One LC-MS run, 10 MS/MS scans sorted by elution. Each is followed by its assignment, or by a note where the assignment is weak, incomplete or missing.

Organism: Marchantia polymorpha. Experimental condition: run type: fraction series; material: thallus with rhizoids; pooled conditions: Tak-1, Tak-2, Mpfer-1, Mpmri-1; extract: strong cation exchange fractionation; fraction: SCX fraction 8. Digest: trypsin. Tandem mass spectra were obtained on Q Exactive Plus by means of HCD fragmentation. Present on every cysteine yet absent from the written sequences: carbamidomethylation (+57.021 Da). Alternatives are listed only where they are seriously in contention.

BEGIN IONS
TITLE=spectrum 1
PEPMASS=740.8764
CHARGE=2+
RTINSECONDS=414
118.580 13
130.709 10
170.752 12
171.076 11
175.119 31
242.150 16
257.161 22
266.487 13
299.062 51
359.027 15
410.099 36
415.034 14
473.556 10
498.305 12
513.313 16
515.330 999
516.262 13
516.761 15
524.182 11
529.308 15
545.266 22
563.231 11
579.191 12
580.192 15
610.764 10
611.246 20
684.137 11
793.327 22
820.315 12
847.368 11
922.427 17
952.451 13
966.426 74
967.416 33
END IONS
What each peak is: nothing assigned
Peptide candidates: no confident match

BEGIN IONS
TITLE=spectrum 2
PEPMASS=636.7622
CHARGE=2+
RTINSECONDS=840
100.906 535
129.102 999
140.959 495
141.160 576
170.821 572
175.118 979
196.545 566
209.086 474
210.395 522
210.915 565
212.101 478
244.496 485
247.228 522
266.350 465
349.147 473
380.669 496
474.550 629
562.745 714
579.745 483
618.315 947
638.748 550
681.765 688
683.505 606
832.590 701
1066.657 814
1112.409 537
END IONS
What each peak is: nothing assigned
Peptide candidates: unassigned

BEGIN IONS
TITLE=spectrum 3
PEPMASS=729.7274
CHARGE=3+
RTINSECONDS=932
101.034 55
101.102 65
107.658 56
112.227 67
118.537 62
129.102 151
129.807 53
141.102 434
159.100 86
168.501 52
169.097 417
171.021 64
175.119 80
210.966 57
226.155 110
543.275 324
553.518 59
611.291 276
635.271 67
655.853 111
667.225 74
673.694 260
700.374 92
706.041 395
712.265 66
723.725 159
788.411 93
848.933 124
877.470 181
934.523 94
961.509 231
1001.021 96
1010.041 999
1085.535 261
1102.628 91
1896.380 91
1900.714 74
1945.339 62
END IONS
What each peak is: nothing assigned
Peptide candidates: unknown

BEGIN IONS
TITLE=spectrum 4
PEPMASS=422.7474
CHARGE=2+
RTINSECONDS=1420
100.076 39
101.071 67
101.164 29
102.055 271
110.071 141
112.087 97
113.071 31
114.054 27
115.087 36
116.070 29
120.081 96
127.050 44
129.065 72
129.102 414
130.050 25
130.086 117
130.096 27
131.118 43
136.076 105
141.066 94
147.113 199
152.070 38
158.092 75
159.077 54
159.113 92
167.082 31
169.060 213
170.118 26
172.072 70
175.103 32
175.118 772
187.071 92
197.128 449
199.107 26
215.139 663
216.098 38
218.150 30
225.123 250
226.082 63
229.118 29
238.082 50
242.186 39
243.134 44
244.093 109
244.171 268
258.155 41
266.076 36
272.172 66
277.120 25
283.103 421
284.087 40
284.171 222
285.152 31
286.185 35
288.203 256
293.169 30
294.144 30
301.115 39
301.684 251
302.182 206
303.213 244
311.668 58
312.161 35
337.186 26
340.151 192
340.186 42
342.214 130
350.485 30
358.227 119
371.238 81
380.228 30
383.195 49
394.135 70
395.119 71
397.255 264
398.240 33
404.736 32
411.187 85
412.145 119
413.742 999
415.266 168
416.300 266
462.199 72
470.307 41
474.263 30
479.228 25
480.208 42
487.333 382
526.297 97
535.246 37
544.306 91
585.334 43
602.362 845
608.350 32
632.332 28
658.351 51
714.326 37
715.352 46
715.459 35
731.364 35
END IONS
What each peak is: a1 at 102.06, imm(R-NH3) at 112.09, y1-NH3 at 158.09, DA-CO internal at 159.08, y1 at 175.12, DA internal at 187.07, a2 at 215.14, b2-H2O at 225.12, LD internal at 229.12, LK internal at 242.19, b2 at 243.13, y4++ at 244.17, y2-NH3 at 286.19, y5-NH3++ at 293.17, y5++ at 301.68, y2 at 303.21, b3-H2O at 340.15, y6++ at 358.23, b4-H2O at 411.19, prec-H2O++ at 413.74, y3 at 416.30, y4-NH3 at 470.31, y4 at 487.33, y5-NH3 at 585.33, y5 at 602.36
Peptide candidates: {"ELDALKR": "90%", "EIDALKR": "5%"}

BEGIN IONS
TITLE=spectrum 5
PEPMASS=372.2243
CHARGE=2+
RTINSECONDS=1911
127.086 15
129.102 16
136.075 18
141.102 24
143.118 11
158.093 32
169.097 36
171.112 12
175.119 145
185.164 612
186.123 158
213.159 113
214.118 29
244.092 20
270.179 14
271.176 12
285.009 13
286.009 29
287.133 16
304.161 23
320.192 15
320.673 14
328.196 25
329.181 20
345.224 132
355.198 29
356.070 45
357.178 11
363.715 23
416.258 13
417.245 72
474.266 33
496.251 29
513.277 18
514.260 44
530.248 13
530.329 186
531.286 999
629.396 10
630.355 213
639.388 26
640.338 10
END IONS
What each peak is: GL-CO internal at 143.12, y1-NH3 at 158.09, GL internal at 171.11, y1 at 175.12, a2 at 185.16, b2 at 213.16, GEG internal at 244.09, b3 at 270.18, y2-NH3 at 271.18, y3-NH3 at 328.20, y3 at 345.22, GEGL internal at 357.18, y4 at 474.27, y5-H2O at 513.28, y5-NH3 at 514.26, y5 at 531.29, y6 at 630.36
Peptide candidates: {"LVGEGLR": "90%"}

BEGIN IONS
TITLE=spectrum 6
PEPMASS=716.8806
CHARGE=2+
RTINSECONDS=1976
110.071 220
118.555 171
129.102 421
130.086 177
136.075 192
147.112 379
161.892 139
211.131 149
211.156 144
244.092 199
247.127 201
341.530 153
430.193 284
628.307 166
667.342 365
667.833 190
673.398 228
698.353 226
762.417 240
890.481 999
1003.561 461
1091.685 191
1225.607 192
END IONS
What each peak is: y1-H2O at 129.10, y1-NH3 at 130.09, imm(Y) at 136.08, y1 at 147.11, NE internal at 244.09, b4 at 430.19, y13++ at 667.34, y7 at 762.42, y9 at 890.48, y10 at 1003.56
Peptide candidates: {"VSNELGAGRPYAAK": "90%"}

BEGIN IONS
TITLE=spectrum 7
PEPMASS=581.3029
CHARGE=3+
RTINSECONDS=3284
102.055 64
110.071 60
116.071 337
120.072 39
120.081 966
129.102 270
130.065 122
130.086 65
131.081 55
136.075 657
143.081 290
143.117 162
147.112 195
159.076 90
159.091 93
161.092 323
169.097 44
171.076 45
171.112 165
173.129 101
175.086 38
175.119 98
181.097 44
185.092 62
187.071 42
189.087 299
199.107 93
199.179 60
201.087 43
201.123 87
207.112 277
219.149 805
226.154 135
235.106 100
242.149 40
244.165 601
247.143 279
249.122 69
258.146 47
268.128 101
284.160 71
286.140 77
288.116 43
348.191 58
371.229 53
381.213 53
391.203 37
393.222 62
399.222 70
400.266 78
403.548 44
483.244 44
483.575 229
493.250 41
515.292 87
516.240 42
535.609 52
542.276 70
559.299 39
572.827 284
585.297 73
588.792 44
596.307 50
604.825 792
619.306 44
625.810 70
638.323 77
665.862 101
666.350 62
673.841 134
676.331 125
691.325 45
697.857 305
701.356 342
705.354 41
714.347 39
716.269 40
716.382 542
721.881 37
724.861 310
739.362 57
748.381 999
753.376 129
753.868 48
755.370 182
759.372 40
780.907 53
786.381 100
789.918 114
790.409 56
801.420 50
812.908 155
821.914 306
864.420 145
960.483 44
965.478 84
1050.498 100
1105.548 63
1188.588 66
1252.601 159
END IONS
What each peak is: imm(E) at 102.06, imm(F) at 120.08, y1-H2O at 129.10, y1-NH3 at 130.09, y1 at 147.11, a2 at 219.15, y2-H2O at 226.15, y2 at 244.17, b2 at 247.14, TGE internal at 288.12, b3 at 348.19, y3 at 391.20, b5-H2O at 516.24, y11-CH4SO++ at 572.83, y11-NH3++ at 596.31, y11++ at 604.83, y13-CH4SO++ at 665.86, y13++ at 697.86, y14-CH4SO++ at 716.38, y14++ at 748.38, y15-CH4SO++ at 789.92, y7 at 801.42, y15-H2O++ at 812.91, y15++ at 821.91
Peptide candidates: {"VFTGEPGPRPEALM[+15.9949]PK": "98%"}

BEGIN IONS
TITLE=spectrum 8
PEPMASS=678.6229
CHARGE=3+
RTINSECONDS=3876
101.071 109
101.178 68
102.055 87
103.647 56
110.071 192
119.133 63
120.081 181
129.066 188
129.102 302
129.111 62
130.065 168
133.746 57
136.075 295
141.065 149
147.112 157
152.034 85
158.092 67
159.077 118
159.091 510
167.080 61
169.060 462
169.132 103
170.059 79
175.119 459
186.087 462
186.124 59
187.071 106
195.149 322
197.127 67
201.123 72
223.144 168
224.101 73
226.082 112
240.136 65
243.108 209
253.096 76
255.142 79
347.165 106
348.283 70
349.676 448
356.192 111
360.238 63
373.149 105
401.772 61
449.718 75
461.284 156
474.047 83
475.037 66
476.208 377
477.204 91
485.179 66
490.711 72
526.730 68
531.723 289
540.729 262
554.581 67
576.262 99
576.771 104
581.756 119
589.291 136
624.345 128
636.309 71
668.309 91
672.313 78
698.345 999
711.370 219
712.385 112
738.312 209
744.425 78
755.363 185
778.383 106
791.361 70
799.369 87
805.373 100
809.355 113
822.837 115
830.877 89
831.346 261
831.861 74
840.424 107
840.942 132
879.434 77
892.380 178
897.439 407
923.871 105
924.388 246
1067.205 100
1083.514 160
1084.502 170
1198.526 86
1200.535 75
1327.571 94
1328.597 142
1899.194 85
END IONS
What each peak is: nothing assigned
Peptide candidates: unknown

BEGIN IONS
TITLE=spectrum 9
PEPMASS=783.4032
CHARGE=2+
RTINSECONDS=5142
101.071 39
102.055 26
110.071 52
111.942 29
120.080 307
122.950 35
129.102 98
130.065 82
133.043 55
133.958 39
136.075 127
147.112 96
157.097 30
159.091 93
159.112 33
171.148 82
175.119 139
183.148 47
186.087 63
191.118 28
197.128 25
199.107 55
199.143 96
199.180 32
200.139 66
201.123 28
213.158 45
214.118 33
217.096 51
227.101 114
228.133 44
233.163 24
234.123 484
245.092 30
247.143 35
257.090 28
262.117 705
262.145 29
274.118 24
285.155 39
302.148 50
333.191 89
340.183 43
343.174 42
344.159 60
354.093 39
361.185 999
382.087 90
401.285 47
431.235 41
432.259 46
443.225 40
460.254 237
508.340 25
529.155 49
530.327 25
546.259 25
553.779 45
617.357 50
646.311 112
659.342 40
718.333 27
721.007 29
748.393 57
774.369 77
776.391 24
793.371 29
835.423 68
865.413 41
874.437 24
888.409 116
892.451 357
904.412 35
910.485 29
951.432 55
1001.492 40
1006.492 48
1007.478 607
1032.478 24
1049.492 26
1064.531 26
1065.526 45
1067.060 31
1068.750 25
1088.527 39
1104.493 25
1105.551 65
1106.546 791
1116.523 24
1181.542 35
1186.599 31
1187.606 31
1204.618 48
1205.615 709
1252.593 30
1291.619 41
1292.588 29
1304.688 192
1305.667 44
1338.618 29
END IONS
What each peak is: nothing assigned
Peptide candidates: not identified

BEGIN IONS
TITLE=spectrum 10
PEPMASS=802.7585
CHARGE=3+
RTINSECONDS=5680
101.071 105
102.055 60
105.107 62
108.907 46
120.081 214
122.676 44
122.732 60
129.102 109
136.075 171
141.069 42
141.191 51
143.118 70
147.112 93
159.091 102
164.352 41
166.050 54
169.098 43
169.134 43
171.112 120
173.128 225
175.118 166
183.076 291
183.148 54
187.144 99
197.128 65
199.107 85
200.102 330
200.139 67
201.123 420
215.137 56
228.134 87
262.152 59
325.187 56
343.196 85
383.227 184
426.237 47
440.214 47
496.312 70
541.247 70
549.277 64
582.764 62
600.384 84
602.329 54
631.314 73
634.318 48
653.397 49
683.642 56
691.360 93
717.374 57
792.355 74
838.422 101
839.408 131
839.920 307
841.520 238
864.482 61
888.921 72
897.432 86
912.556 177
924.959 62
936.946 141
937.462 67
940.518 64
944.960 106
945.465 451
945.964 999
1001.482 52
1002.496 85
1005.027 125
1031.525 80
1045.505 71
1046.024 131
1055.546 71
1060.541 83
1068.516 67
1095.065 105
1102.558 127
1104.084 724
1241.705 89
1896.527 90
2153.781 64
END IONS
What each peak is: imm(Q) at 101.07, imm(E) at 102.06, y1 at 175.12, b2-NH3 at 183.08, b2 at 200.10, TLAG internal at 343.20, y5 at 600.38, y8 at 841.52, y9 at 912.56, y18++ at 940.52, y19++ at 1005.03, y20++ at 1055.55, y21-H2O++ at 1095.07, y21++ at 1104.08, y12 at 1241.71
Peptide candidates: {"AQPTEGTTEHLDTLAGALLQLAR": "90%"}